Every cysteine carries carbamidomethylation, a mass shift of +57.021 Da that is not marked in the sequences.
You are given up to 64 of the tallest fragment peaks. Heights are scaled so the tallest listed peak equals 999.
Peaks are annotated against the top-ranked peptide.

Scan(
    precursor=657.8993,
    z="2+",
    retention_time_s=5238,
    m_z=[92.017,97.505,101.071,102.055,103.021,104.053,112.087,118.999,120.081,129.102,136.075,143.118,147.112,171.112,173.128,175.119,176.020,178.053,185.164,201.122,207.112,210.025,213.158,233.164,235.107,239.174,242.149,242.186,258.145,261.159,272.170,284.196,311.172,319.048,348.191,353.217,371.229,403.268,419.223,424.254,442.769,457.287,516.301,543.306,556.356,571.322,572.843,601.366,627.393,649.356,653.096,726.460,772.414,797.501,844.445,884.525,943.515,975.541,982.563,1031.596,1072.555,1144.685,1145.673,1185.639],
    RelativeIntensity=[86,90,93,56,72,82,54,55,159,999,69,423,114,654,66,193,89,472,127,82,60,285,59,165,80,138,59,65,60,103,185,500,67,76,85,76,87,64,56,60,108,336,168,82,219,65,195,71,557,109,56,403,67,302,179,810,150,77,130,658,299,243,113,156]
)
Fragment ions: imm(R-NH3) at 112.087 | imm(F) at 120.081 | a_2 at 143.118 | b_2 at 171.112 | y_1 at 175.119 | internal VL-CO at 185.164 | internal FS-CO at 207.112 | internal VL at 213.158 | internal LF-CO at 233.164 | internal FS at 235.107 | internal AVA at 242.149 | internal SAV at 258.145 | internal LF at 261.159 | y_2 at 272.170 | b_3 at 284.196 | internal LFS at 348.191 | y_9++ at 442.769 | y_4 at 457.287 | y_10++ at 516.301 | y_5 at 556.356 | b_6-H2O at 571.322 | y_11++ at 572.843 | y_6 at 627.393 | y_7 at 726.460 | y_8 at 797.501 | y_9 at 884.525 | y_10 at 1031.596 | y_11 at 1144.685
Interpretation: AVLFSAVAVGKPR (confidence 99%)
Modifications: none
Chemical formula: C61H103N17O15
Calculated mass: 1313.7820 Da
Precursor error: +1.6 ppm
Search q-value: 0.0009
Measured neutral mass: 1313.784 Da

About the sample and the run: The study's record names Homo sapiens and Mus musculus. Digestion: trypsin. Measured on Q Exactive.